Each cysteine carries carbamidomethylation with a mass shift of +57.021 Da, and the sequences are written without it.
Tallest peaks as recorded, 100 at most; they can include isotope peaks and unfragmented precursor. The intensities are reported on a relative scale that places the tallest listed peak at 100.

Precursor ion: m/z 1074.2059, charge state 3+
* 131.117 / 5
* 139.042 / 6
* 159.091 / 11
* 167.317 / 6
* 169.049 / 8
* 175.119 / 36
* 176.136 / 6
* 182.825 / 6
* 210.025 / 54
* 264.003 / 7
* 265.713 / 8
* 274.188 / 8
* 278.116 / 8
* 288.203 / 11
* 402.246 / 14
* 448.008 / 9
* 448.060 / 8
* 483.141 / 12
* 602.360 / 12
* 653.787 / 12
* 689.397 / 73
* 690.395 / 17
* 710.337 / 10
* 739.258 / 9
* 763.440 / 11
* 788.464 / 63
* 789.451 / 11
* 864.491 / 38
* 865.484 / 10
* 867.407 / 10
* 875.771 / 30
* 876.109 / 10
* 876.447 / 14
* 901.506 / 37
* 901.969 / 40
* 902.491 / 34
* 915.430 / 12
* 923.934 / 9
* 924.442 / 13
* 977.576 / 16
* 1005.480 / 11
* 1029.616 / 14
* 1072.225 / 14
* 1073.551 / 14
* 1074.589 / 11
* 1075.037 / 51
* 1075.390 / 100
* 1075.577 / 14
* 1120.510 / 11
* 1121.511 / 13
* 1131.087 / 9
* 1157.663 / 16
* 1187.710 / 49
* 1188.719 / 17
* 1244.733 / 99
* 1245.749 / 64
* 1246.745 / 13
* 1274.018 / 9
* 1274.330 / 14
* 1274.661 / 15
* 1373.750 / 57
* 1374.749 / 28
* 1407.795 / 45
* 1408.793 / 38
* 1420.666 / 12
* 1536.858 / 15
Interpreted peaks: 175.119 -> y1 +R, 274.188 -> y2 +V, 602.360 -> y5 +NTL, 689.397 -> y6 +S, 788.464 -> y7 +V, 1029.616 -> y9 +QI, 1157.663 -> y10 +Q, 1373.750 -> y12 +SE, 1005.480 -> b9, 1120.510 -> b10 +D, 653.787 -> b11++ +W, 710.337 -> b12++ +I, 867.407 -> b15++ +EAN, 923.934 -> b16++ +L, 915.430 -> b16-NH3++, 159.091 -> W immonium, 690.395 -> y6 isotope, 924.442 -> b16++ isotope, 1121.511 -> b10 isotope, 1374.749 -> y12 isotope
Likeliest peptide: EGSSNQRVFDWIEANLSEQQIVSNTLVR picked at isotope +1
Estimated probability: 0.90
Mods: none
Elemental formula: C138H219N41O48
Calculated monoisotopic mass: 3218.5956 Da
Explained intensity: 30%
Bond coverage: 13 of 27
Precursor neutral mass: 3219.596 Da (M+1 peak)
Stretches of unproven order: E1-F9, E13-N15, S17-E18, Q20-I21, N24-L26

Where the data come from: In terms of species, the sample is from Homo sapiens. Proteins were subjected to digestion with trypsin. The spectra were recorded with HCD fragmentation.